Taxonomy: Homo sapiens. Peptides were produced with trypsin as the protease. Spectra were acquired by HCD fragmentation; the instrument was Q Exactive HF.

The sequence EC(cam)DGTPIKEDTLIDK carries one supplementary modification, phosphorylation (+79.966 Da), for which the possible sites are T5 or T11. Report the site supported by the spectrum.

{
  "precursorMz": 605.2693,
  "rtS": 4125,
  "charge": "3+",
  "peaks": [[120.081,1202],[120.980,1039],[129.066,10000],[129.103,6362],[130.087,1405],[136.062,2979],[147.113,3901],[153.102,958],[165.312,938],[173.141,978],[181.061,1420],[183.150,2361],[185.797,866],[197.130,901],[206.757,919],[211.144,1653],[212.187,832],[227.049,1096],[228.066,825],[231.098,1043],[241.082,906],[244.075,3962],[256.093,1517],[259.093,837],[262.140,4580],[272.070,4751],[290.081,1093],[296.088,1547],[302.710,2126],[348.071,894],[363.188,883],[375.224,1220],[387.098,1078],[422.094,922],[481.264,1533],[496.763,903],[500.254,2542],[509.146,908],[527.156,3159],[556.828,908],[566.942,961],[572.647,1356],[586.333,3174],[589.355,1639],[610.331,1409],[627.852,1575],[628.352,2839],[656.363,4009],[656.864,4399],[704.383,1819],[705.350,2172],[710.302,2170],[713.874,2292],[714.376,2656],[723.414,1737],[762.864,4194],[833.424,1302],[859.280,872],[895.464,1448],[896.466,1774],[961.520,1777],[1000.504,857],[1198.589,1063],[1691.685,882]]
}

Putting the modification on T5 matches y10^2 at 586.333, y6 at 704.383 and y8 at 961.520; putting it on T11 does not. site: T5 | peptide: EC(cam)DGT(ph)PIKEDTLIDK.

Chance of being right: 99%
Peaks accounted for: {"y1-H2O": 129.103, "y1-NH3": 130.087, "y1": 147.113, "y2": 262.140, "b2-H2O": 272.070, "b2": 290.081, "y3": 375.224, "b3-H2O": 387.098, "y8^2": 481.264, "y10^2": 586.333, "y5": 589.355, "y11-H3PO4^2": 627.852, "y12-H3PO4^2": 656.363, "y12-H3PO4^2 iso1": 656.864, "y6": 704.383, "y12^2": 705.350, "y13-H3PO4^2": 713.874, "y13-H3PO4^2 iso1": 714.376, "y13^2": 762.864, "y7": 833.424, "y8": 961.520}